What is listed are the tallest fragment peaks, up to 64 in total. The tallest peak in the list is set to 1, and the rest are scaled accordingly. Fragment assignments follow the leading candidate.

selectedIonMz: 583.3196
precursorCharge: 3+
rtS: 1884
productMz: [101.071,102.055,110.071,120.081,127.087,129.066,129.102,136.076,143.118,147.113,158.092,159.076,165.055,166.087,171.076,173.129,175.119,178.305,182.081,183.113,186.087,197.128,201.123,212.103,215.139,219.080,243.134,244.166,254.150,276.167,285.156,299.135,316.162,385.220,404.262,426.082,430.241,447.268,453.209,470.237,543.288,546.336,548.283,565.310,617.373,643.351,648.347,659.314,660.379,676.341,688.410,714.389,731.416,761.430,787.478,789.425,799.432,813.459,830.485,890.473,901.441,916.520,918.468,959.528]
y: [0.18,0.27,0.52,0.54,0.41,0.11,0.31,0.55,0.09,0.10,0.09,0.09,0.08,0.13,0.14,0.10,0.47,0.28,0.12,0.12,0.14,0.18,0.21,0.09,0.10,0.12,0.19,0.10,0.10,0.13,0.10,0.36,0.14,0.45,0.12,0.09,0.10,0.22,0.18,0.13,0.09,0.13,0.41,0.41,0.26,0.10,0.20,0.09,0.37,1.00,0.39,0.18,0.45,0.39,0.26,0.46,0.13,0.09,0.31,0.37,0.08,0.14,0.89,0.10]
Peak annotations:
- y1 +R, 175.12
- y2 +T, 276.17
- y3 +K(carb), 447.27
- y4 +V, 546.34
- y5 +N, 660.38
- y6 +A, 731.42
- y7 +V, 830.49
- y8 +E, 959.53
- b3 +RLD, 385.22
- b4 +Y, 548.28
- b5 +Q, 676.34
- b6 +L, 789.43
- b7 +E, 918.47
- y1-NH3, 158.09
- y3-NH3, 430.24
- y5-NH3, 643.35
- y6-NH3, 714.39
- y7-NH3, 813.46
- b2-NH3²⁺, 127.09
- b5-NH3, 659.31
- b7-NH3, 901.44
- a5, 648.35
- a6, 761.43
- a7, 890.47
- internal-AN, 186.09
- internal-LE-CO, 215.14
- internal-LE, 243.13
- internal-VAN, 285.16
- immonium Q, 101.07
- immonium E, 102.06
- immonium Y, 136.08
Best candidate: RLDYQLEVANVK(carb)TR
Assignment confidence: strong
Modifications: carbamylation on K12 | Formula: C75H126N24O24 | Monoisotopic mass: 1746.9377 Da | Precursor mass error: -0.4 ppm | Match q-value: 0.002 | Organism: Scylla paramamosain | Precursor neutral mass: 1746.937 Da | Order not fixed by the main ion series: R1-D3

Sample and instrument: The sample material stems from Scylla paramamosain. The proteins had been digested by trypsin. Instrument: Orbitrap Fusion Lumos, HCD.